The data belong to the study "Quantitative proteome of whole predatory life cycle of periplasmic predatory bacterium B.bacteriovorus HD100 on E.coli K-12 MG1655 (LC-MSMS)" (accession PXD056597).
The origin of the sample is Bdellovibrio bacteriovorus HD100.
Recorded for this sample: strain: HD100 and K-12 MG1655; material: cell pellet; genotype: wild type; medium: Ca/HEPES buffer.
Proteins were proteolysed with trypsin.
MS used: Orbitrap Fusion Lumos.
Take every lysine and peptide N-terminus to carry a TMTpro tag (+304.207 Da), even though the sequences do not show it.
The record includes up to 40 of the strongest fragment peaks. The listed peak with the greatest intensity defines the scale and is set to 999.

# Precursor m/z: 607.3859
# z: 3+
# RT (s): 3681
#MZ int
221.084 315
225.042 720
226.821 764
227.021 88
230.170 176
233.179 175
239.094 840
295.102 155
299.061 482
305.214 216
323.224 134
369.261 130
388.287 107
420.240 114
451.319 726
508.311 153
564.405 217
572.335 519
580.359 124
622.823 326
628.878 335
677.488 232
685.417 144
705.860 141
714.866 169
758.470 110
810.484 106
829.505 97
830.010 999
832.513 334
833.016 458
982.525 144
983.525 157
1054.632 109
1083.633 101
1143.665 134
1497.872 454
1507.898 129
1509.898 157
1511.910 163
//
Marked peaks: 451.319 y1+ +K; 564.405 y2+ +I; 677.488 y3+ +L; 1083.633 y6+ +YQD; 369.261 b1++ +K; 1143.665 b4+ +YQD; 572.335 b4++; 628.878 b5++ +L; 685.417 b6++ +I; 305.214 cleaved tag
Call: KYQDLIK
Posterior probability: 98%
Modifications: only the fixed ones
Chemical formula: C66[13C]21H145N13[15N]6O21
Monoisotopic mass: 1819.1389 Da
Explained intensity: 25%
Bond coverage: 4 of 6
Species: Bdellovibrio bacteriovorus
Order not shown by the fragments: Y2-D4